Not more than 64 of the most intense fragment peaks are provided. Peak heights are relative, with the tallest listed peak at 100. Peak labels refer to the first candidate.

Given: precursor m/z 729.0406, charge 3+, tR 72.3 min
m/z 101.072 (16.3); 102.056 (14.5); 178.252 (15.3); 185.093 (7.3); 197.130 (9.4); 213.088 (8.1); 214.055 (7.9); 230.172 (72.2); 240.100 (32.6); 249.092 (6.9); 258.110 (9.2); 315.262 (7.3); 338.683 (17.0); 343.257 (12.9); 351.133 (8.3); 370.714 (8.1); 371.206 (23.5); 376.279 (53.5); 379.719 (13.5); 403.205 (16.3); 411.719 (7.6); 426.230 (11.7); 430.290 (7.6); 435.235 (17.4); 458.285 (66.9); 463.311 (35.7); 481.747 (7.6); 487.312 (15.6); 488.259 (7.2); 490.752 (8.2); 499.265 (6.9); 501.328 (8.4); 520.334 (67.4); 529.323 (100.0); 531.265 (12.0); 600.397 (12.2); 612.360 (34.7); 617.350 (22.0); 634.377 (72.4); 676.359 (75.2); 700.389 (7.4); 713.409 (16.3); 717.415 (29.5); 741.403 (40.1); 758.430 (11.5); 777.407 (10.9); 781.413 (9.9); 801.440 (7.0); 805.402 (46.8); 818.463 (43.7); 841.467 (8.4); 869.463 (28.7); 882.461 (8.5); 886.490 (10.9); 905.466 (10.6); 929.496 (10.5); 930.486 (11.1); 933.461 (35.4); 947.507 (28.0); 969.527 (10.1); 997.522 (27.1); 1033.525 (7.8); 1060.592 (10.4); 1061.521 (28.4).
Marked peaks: 101.072: Imm-Q; 102.056: Imm-E; 230.172: tag ion; 240.100: int(EQ-H2O); 249.092: int(TM[Oxidation]); 258.110: int(EQ); 315.262: a1; 343.257: b1; 376.279: y1; 430.290: a2; 458.285: b2; 463.311: y2; 501.328: a3; 520.334: y3; 529.323: b3; 612.360: b4-CH4SO; 617.350: y4-NH3; 634.377: y4; 676.359: b4; 717.415: y5-CH4SO; 741.403: b5-CH4SO; 777.407: a5; 781.413: y5; 805.402: b5; 818.463: y6-CH4SO; 869.463: b6-CH4SO; 882.461: y6; 905.466: a6; 933.461: b6; 947.507: y7-CH4SO; 997.522: b7-CH4SO; 1033.525: a7; 1060.592: y8-CH4SO; 1061.521: b7
Proposed peptides:
  [TMT6plex]-LDAM[Oxidation]EQQLETM[Oxidation]NGSK[TMT6plex] (secure, 99%)
Monoisotopic mass: 2184.0808 Da
Precursor error: +8.8 ppm
Share of listed intensity explained: 76%
From protein: Methyltransferase type 12 (Dhaf_4464, B8FVR5)
Position in protein: 389-403
Taxon: Desulfitobacterium hafniense
Observed mass: 2184.100 Da
Residues the ladder does not order: L8-E9

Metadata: Species sampled: Desulfitobacterium hafniense DCB-2. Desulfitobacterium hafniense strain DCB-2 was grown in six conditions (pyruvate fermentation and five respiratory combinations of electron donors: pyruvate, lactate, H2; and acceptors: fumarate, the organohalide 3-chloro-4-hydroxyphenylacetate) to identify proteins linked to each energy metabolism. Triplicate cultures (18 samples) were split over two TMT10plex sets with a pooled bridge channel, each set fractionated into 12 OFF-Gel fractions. Digest: trypsin. Spectra from Orbitrap Fusion Lumos, fragmentation method HCD.